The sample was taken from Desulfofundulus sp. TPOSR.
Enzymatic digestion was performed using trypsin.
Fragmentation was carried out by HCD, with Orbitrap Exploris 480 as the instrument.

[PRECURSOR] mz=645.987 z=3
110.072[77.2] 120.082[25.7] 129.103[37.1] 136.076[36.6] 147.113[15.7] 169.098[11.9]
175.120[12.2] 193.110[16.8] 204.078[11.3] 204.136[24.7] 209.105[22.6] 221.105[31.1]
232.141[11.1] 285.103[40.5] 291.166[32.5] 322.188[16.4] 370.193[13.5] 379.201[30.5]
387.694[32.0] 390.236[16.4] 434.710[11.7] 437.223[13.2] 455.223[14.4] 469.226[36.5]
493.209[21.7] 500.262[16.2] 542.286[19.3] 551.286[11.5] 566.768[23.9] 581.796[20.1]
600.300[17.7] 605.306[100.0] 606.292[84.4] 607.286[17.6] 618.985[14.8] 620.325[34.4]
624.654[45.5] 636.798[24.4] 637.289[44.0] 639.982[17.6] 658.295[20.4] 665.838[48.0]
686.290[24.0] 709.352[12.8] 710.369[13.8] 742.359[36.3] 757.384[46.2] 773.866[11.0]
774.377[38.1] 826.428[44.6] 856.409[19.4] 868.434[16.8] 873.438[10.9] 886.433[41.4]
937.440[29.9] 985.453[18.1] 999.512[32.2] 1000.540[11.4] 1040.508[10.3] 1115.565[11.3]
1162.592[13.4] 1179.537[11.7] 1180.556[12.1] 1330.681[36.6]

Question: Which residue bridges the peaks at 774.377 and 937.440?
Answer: A gap of 163.063 fits tyrosine (Y), residue mass 163.063.

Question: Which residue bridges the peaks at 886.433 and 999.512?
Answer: The spacing comes out at 113.079. That corresponds to leucine or isoleucine (L/I), residue mass 113.084.

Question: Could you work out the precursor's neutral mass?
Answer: A neutral mass of 1934.939 Da follows from (m/z − 1.00728) × 3.

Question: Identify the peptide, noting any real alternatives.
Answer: {"HM[Oxidation]HALPAYLEHTEVSGK": 0.85, "H[Oxidation]MHALPAYLEHTEVSGK": 0.15}

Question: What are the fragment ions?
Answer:
110.07: H immonium
129.10: y1-H2O+
136.08: Y immonium
147.11: y1+
169.10: internal PA
204.14: y2+
209.11: internal HA
221.11: b2-CH4SO+
285.10: b2+
291.17: y3+
322.19: internal HAL
370.19: y7-H2O++
379.20: y7++
387.69: b7++
390.24: y4+
434.71: y8-H2O++
469.23: b8++
493.21: b4+
500.26: y9++
542.29: b5-CH4SO+
551.29: y15+++
581.80: y10++
600.30: y16+++
606.29: b5+
620.33: y6+
624.65: precursor-CH4SO+++
639.98: precursor-H2O+++
665.84: y12++
709.35: b12++
757.38: y7+
773.87: b13++
774.38: b7+
826.43: y15++
868.43: y8-H2O+
873.44: b8-CH4SO+
886.43: y8+
937.44: b8+
999.51: y9+
1115.57: b10-CH4SO+
1162.59: y10+
1330.68: y12+